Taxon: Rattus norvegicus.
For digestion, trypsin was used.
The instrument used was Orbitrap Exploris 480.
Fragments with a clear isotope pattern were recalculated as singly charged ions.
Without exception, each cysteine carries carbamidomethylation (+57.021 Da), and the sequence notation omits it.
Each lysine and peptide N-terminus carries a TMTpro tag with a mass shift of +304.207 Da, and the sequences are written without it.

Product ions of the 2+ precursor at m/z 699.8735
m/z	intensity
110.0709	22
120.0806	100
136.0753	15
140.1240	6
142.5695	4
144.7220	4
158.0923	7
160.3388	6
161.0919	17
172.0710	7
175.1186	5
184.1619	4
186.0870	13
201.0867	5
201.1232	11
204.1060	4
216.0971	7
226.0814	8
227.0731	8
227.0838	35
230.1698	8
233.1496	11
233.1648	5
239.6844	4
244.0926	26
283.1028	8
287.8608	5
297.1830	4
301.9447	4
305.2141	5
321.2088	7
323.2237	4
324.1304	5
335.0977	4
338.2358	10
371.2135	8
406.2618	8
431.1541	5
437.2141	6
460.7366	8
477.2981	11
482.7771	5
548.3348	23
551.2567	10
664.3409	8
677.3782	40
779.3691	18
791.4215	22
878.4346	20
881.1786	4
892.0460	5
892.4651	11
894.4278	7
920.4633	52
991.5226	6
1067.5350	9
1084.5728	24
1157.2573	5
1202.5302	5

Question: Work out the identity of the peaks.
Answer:
y2	233.1496
b1	406.2618
b2	477.2981
b3	548.3348
b4	677.3782
b5	791.4215
b6	920.4633
b7	1067.5350
a6	892.4651
imm. F	120.0806
intact tag	305.2141

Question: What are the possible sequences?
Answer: TAAENEFVTL - 99%

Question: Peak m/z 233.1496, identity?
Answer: The peak at m/z 233.1496 is y2: the last 2 residues (TL), charge 1+.